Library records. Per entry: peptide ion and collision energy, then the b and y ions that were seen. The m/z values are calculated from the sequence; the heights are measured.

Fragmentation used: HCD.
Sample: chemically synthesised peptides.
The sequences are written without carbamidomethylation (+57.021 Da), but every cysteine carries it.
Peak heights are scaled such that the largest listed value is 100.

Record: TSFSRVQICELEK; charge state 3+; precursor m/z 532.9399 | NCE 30
147.113=14 y1; 189.087=20 b2; 276.155=5 y2; 290.148=2 b5^2; 389.239=5 y3; 518.282=4 y4; 579.289=2 b5; 587.816=2 y9^2; 631.332=32 y10^2; 678.313=8 y5;
704.866=100 y11^2; 748.382=43 y12^2; 791.397=5 y6; 806.416=3 b7; 919.500=1 b8; 1018.524=1 y8

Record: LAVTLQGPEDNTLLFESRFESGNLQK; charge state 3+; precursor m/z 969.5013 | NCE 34
147.113=21 y1; 185.128=100 b2; 275.171=23 y2; 284.197=40 b3; 385.245=61 b4; 388.255=16 y3; 498.329=15 b5; 502.298=5 y4; 559.320=13 y5; 626.387=6 b6;
646.352=23 y6; 721.357=12 y12^2; 777.899=11 y13^2; 922.463=13 y8; 941.987=26 y16^2; 999.500=12 y17^2; 1112.548=42 y19^2; 1141.058=67 y20^2; 1165.596=28 y10; 1205.088=11 y21^2;
1261.630=9 y22^2; 1294.639=25 y11; 1312.154=12 y23^2; 1441.707=45 y12; 1554.791=32 y13; 1667.875=9 y14

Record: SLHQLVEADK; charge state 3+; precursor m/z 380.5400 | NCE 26
147.113=38 y1; 201.123=9 b2; 262.140=46 y2; 281.148=4 y5^2; 290.166=4 b5^2; 333.177=40 y3; 338.182=21 b3; 462.219=100 y4; 466.241=61 b4; 470.248=18 y8^2;
561.288=27 y5; 579.325=85 b5; 674.372=6 y6; 678.393=8 b6; 802.430=6 y7

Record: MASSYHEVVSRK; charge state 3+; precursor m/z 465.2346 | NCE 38
147.113=5 y1; 203.085=18 b2; 290.117=1 b3; 303.214=4 y2; 359.216=1 y6^2; 390.246=20 y3; 427.746=67 y7^2; 489.314=36 y4; 509.277=13 y8^2; 552.793=9 y9^2;
588.383=69 y5; 596.309=22 y10^2; 631.828=19 y11^2; 677.271=1 b6; 717.425=100 y6; 854.484=43 y7; 1017.548=6 y8; 1104.580=5 y9; 1191.612=1 y10

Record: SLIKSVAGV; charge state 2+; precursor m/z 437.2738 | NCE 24
118.086=22 y1; 175.108=41 y2; 201.123=39 b2; 246.145=9 y3; 314.207=5 b3; 337.216=6 y7^2; 378.734=3 b8^2; 393.758=4 y8^2; 432.245=2 y5; 442.302=2 b4;
529.334=1 b5; 560.340=32 y6; 628.403=7 b6; 673.424=100 y7; 699.440=29 b7; 756.461=27 b8

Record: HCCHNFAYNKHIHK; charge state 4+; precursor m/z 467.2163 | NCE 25
147.113=48 y1; 267.661=48 y4^2; 284.172=31 y2; 298.097=88 b2; 355.118=100 b5^2; 397.256=23 y3; 428.652=74 b6^2; 464.171=53 b7^2; 490.536=40 b11^3; 505.780=44 y8^2;
528.231=15 b12^3; 534.315=43 y4; 545.703=22 b8^2; 573.917=83 b13^3; 576.933=47 y13^3; 579.314=54 y9^2; 595.186=27 b4; 602.724=13 b9^2; 636.336=42 y10^2; 666.772=25 b10^2;
791.843=13 b12^2

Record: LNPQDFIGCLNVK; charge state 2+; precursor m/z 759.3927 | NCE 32
147.113=8 y1; 228.134=16 b2; 246.181=6 y2; 325.187=1 b3; 360.224=11 y3; 402.226=1 y7^2; 453.246=1 b4; 473.308=7 y4; 568.273=1 b5; 597.303=4 y10^2;
633.339=7 y5; 645.829=100 y11^2; 690.360=61 y6; 702.851=2 y12^2; 715.341=3 b6; 803.444=29 y7; 828.425=1 b7; 950.513=24 y8; 1045.477=5 b9; 1065.540=54 y9;
1193.598=13 y10; 1272.604=1 b11; 1290.651=28 y11

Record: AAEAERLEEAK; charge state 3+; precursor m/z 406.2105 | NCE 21
143.081=19 b2; 147.113=3 y1; 218.150=6 y2; 272.124=2 b3; 343.161=1 b4; 347.193=1 y3; 373.214=1 y6^2; 437.735=5 y7^2; 473.254=26 y8^2; 537.775=100 y9^2;
573.293=43 y10^2

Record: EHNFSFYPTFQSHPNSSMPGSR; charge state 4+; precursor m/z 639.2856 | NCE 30
175.119=11 y1; 267.109=4 b2; 381.152=5 b3; 416.225=28 y4; 466.716=15 y9^2; 528.220=11 b4; 535.246=4 y10^2; 543.919=34 y15^3; 578.762=5 y11^2; 598.274=4 y16^3;
615.252=14 b5; 634.298=12 y6; 716.325=43 y13^2; 721.330=11 y7; 762.321=37 b6; 766.849=36 y14^2; 815.376=100 y15^2; 835.373=6 y8; 925.384=17 b7; 932.425=63 y9;
1069.484=5 y10; 1156.516=6 y11

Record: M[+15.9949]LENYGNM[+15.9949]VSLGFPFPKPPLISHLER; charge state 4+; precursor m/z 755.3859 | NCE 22
175.119=6 y1; 261.127=14 b2; 390.169=11 b3; 504.212=8 b4; 510.965=19 y13^3; 531.309=7 y9^2; 559.987=6 y14^3; 578.995=9 y15^3; 643.883=9 y11^2; 667.276=13 b5;
717.417=9 y12^2; 765.943=100 y13^2; 784.756=12 y21^3; 839.110=7 y22^3; 839.477=36 y14^2; 867.988=63 y15^2; 877.125=10 y23^3; 968.046=59 y17^2; 1017.580=12 y18^2

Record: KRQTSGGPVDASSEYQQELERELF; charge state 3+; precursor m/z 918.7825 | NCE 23
166.086=30 y1; 279.170=19 y2; 456.257=29 b9^2; 513.770=100 b10^2; 549.289=41 b11^2; 564.314=51 y4; 592.805=39 b12^2; 636.321=26 b13^2; 677.836=21 y10^2; 693.357=45 y5;
700.842=100 b14^2; 715.385=13 b7; 782.374=87 b15^2; 806.441=39 y6; 846.403=100 b16^2; 910.432=93 b17^2; 935.483=38 y7; 974.953=57 b18^2; 1026.533=18 b10; 1031.495=31 b19^2;
1063.542=47 y8; 1096.017=53 b20^2; 1097.570=12 b11; 1174.067=18 b21^2; 1191.600=27 y9; 1238.589=41 b22^2; 1295.131=12 b23^2; 1354.664=21 y10; 1400.676=10 b14